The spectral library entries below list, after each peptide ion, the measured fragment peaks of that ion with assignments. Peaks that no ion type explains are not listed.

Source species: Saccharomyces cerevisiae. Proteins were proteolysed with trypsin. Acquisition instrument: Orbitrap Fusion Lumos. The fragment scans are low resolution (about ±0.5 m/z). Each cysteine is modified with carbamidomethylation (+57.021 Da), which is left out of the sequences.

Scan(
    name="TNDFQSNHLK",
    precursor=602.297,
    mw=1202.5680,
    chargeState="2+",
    mz_values=np.array([147.18, 216.10, 331.25, 397.11, 551.71, 594.26, 598.37, 726.27, 873.31, 988.44]),
    intensity_values=np.array([0.43, 0.85, 1.00, 0.53, 0.32, 0.31, 0.72, 0.55, 0.62, 0.38]),
    assignment=["y1", "b2", "b3", "y3", "y9++", "p-NH3++", "y5", "y6", "y7", "y8"]
)
Match probability: 0.99

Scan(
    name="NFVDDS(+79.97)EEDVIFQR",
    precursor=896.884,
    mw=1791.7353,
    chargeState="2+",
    mz_values=np.array([120.25, 175.23, 234.21, 262.08, 286.21, 303.27, 344.16, 361.17, 450.29, 563.42, 662.48, 777.60, 906.55, 1035.54, 1219.62, 1220.58, 1334.72, 1335.68]),
    intensity_values=np.array([0.20, 0.35, 1.00, 0.44, 0.26, 0.26, 0.19, 0.21, 0.62, 0.30, 0.44, 0.22, 0.30, 0.15, 0.38, 0.14, 0.42, 0.20]),
    assignment=["immonium F", "y1", "a2", "b2", "y2-NH3", "y2", "b3-NH3", "b3", "y3", "y4", "y5", "y6", "y7", "y8", "y10-H3PO4", "y10-H3PO4 iso1", "y11-H3PO4", "y11-H3PO4 iso1"]
)
Match probability: 0.99

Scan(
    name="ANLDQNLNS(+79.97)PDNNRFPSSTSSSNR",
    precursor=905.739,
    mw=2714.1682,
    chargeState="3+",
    mz_values=np.array([169.06, 175.14, 186.08, 299.11, 414.24, 670.53, 727.54, 738.29, 745.92, 825.47, 833.74, 848.65, 922.47, 925.23, 981.63, 1038.76, 1102.58, 1160.29, 1216.83]),
    intensity_values=np.array([0.13, 0.11, 0.46, 0.13, 0.12, 0.18, 0.48, 0.07, 0.06, 0.15, 1.00, 0.11, 0.22, 0.70, 0.25, 0.28, 0.09, 0.16, 0.11]),
    assignment=["b2-NH3", "y1", "b2", "b3", "b4", "y12++", "y13++", "y7", "b13++", "y8", "y15++", "b15-H3PO4++", "y9", "y17-H3PO4++", "y18-H3PO4++", "y19-H3PO4++", "y20-H3PO4++", "y21-H3PO4++", "y22-H3PO4++"]
)
Match probability: 0.99

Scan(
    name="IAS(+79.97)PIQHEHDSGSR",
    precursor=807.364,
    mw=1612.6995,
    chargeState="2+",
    mz_values=np.array([262.09, 324.25, 406.17, 520.99, 632.21, 658.27, 662.37, 671.61, 758.60, 787.30, 924.50, 1052.56]),
    intensity_values=np.array([0.26, 0.16, 0.78, 0.30, 0.73, 0.67, 0.46, 0.45, 1.00, 0.28, 0.35, 0.27]),
    assignment=["y2", "a3", "y4", "y5", "y11++", "y6", "a6", "b13-H3PO4++", "p-H3PO4++", "y7", "y8", "y9"]
)
Match probability: 0.99